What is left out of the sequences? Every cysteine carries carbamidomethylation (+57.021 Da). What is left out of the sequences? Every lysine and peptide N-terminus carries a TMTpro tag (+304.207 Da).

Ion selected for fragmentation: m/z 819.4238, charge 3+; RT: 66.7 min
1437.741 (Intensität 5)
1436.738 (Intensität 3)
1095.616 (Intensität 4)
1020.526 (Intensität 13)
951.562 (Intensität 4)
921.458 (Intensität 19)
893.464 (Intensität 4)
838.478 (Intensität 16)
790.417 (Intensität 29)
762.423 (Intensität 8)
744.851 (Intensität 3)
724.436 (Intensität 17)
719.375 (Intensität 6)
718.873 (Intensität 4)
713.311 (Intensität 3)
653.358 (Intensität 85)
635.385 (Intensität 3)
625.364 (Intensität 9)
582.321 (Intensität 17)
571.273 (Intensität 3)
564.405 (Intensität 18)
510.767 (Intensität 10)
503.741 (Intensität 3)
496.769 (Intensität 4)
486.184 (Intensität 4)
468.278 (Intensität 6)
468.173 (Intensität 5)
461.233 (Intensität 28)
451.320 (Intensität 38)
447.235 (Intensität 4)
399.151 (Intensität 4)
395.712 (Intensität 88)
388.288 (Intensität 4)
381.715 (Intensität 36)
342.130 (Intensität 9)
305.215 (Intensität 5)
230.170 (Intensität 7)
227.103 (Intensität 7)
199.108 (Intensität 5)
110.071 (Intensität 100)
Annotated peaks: 451.32: y1 +K, 564.41: y2 +L, 724.44: y3 +C, 838.48: y4 +N, 951.56: y5 +L, 1095.62: y7 +GS, 1436.74: y10 +PED, 718.87: y10++, 468.28: b1 +Y, 582.32: b2 +N, 653.36: b3 +A, 790.42: b4 +H, 395.71: b4++, 921.46: b5 +M, 461.23: b5++, 1020.53: b6 +V, 510.77: b6++, 625.36: a3, 762.42: a4, 893.46: a5, 199.11: int. PE-CO, 227.10: int. PE, 342.13: int. PED, 399.15: int. PEDG, 486.18: int. PEDGS, 110.07: imm(H), 305.22: tag ion, 719.38: y10++ 13C, 1437.74: y10 13C
Top candidate: YNAHMVPEDGSLNCLK
Estimated confidence: firm, 99%
Could also be: -
Calculated monoisotopic mass: 2455.2485 Da
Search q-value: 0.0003
From protein: SEC14-like protein 4 (Sec14l4, Q8R0F9)
Residues: 342-357
Precursor neutral mass: 2455.250 Da

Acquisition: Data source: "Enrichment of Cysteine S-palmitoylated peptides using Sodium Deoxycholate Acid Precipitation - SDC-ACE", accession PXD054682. Species in the dataset: Acyrthosiphon pisum and Mus musculus. The sample: material: tissue membrane protein fraction (pooled TMT mix of six tissues); tmt channels: kidney, heart, brain, liver, brown adipose tissue, white adipose tissue (2 replicates each), tissue mixture; extract: SDC-ACE enriched de-palmitoylated peptides; method: TMTpro labelling, high pH RP fractionation, Orbitrap Exploris 480, HCD; fraction: high pH fraction 05. Digest: trypsin. Fragmented using HCD.